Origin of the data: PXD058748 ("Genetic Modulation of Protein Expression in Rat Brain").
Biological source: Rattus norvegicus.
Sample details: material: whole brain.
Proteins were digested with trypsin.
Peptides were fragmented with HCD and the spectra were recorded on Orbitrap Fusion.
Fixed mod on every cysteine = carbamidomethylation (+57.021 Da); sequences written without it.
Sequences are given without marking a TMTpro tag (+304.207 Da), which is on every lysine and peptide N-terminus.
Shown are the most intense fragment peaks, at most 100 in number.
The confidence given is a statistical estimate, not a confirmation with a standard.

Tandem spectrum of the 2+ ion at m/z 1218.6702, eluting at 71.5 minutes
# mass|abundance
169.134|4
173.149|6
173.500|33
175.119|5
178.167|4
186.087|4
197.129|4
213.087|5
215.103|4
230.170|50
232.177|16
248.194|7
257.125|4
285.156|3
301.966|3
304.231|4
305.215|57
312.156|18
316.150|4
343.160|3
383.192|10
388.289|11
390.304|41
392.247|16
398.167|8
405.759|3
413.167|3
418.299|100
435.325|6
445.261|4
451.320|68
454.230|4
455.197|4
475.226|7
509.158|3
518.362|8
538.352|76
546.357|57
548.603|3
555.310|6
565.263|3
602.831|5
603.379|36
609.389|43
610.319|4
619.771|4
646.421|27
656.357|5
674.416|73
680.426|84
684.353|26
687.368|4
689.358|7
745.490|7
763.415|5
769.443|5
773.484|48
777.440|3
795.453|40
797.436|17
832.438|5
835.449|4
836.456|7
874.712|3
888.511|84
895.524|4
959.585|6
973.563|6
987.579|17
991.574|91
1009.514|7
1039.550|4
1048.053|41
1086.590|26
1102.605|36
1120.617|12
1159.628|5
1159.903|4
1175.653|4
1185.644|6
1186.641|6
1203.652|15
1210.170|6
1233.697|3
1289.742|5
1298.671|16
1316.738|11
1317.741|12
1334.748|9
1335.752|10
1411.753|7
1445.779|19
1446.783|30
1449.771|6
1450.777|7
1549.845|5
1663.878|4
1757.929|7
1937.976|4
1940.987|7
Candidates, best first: {"LQGAVDVDTLEPVDAASK": "strong, 90%"}
Error: -6.0 ppm
Neutral mass: 2435.326 Da
Order not fixed by the main ion series: P12-V13
Fragment assignments:
418.299	b1
991.574	y7
680.426	y4
888.511	b6
538.352	y2
674.416	b4
451.320	y1
546.357	b2
305.215	intact tag
773.484	b5
609.389	y3
390.304	a1
795.453	y5
1102.605	b8
603.379	b3
1446.783	b11 isotope
646.421	a4
1445.779	b11
312.156	internal PVD
987.579	b7
1203.652	b9
1120.617	y8
1317.741	b10 isotope
1316.738	b10
1335.752	y10 isotope
383.192	internal PVDA
1334.748	y10
518.362	a2
745.490	a5
1450.777	y11 isotope
973.563	y7-H2O
1186.641	b9-H2O isotope
1210.170	parent-NH3²⁺
959.585	a7
1185.644	b9-H2O
1449.771	y11
832.438	y13²⁺
454.230	internal PVDAA
215.103	internal VD
257.125	internal QGA
1663.878	y13
186.087	internal QG
169.134	internal PV-CO
197.129	internal PV
316.150	internal VDT
1175.653	a9
343.160	internal GAVD
1233.697	y9
777.440	y5-H2O